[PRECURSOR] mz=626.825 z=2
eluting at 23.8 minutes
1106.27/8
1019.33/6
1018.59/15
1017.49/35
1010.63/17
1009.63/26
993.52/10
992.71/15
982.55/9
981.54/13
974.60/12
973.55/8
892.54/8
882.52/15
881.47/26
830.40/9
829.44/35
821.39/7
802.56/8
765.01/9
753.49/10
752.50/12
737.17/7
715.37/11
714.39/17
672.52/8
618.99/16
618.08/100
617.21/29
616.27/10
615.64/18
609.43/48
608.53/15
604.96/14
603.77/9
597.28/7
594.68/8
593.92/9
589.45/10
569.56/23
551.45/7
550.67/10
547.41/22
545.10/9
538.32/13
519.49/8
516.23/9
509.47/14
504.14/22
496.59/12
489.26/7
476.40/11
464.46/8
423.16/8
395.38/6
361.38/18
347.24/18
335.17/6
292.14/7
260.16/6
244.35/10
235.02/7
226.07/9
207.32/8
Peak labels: 260.16 is y2+; 361.38 is y3+; 476.40 is y4+; 589.45 is y5+; 752.50 is y6+; 881.47 is y7+; 1009.63 is y8+; 569.56 is y9++; 244.35 is b2+; 892.54 is b7+; 226.07 is b2-H2O+; 618.08 is precursor-H2O++; 882.52 is y7+ 13C; 1010.63 is y8+ 13C
Peptide matches: {"DKQEYIDTLK": "very strong, 99%"}
Chemical formula: C55H89N13O20 | Backbone bonds with an ion: 8 of 9 | Measured neutral mass: 1251.635 Da | Order not shown by the fragments: L9-K10

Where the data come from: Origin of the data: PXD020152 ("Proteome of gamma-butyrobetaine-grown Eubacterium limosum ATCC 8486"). The sample comes from Eubacterium limosum. Sample conditions: strain: ATCC 8486; genome: CP019962.1; material: cells; treatment: gamma-butyrobetaine as growth substrate; dose: 50 mM; medium: defined anaerobic low salt medium. Proteolysis: trypsin. For these measurements the instrument was Orbitrap Fusion. The fragment scans are low resolution (about ±0.5 m/z).